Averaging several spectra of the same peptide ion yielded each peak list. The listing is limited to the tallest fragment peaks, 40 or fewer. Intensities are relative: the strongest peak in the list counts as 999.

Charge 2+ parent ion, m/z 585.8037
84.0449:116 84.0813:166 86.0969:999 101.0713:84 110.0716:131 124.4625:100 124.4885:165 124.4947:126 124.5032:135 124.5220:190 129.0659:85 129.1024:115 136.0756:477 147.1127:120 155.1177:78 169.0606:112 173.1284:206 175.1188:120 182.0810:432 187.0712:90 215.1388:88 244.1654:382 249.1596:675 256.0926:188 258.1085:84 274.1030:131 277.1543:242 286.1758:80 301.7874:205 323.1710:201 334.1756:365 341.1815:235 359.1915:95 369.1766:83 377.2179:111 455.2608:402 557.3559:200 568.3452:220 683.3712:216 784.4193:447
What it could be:
* EGSITDLPNPK, firm, 99%
Calculated monoisotopic mass: 1169.5928 Da
Share of listed intensity explained: 48%
Protein match: Dihydrolipoyl dehydrogenase (lpdA, P0A9P0)
Residues: 460-470
Order taken from the database: E1-G2, P8-N9
Peaks accounted for:
84.0449: Imm-E-H2O
84.0813: Imm-K-NH3
86.0969: Imm-L/I
129.1024: y1-H2O
147.1127: y1
169.0606: b2-H2O
187.0712: b2
215.1388: internal-IT
244.1654: y2
256.0926: b3-H2O
274.1030: b3
341.1815: y3-NH3
359.1915: internal-GSIT
369.1766: b4-H2O
455.2608: y4
568.3452: y5
683.3712: y6
784.4193: y7

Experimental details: Taxon: Escherichia coli. Method used for fragmentation: HCD.